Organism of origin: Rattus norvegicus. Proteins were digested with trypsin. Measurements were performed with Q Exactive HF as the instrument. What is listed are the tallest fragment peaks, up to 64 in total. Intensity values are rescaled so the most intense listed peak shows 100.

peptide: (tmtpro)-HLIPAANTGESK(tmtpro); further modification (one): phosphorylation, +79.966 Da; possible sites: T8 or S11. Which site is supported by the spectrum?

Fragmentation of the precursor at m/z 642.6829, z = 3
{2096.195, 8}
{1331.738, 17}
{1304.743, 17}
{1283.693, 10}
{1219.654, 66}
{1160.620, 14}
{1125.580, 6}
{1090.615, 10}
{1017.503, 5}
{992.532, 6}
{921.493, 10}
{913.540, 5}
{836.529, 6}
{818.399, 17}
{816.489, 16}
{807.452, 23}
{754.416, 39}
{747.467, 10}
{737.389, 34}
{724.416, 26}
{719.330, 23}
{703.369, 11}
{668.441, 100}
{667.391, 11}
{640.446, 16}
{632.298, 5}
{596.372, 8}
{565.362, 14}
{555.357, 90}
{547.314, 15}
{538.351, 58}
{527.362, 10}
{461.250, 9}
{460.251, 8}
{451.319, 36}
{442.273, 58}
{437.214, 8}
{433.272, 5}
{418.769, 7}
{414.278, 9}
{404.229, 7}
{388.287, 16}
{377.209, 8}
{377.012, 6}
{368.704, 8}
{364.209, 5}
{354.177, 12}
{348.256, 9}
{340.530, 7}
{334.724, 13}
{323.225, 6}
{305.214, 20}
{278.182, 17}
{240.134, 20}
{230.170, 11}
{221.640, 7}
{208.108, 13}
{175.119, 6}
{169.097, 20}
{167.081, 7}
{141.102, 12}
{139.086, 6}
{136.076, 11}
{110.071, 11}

The modification is assigned to T8: (tmtpro)-HLIPAANT(ph)GESK(tmtpro). On the basis of y2 at 538.351, y3 at 667.391 and y4 at 724.416, the site that fits is T8, not S11.

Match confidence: 0.99
Interpreted peaks: 668.441: b3 | 555.357: b2 | 538.351: y2 | 442.273: b1 | 451.319: y1 | 724.416: y4 | 807.452: y5-98 | 305.214: intact tag | 169.097: int(PA) | 240.134: int(PAA) | 278.182: b2(2+) | 640.446: a3 | 1160.620: y9-98 | 334.724: b3(2+) | 354.177: int(PAAN) | 141.102: int(PA-28) | 667.391: y3 | 110.071: immonium H | 527.362: a2 | 921.493: y6-98 | 414.278: a1 | 461.250: y6-98(2+) | 404.229: y5-98(2+) | 221.640: b1(2+) | 418.769: b5(2+) | 836.529: b5 | 992.532: y7-98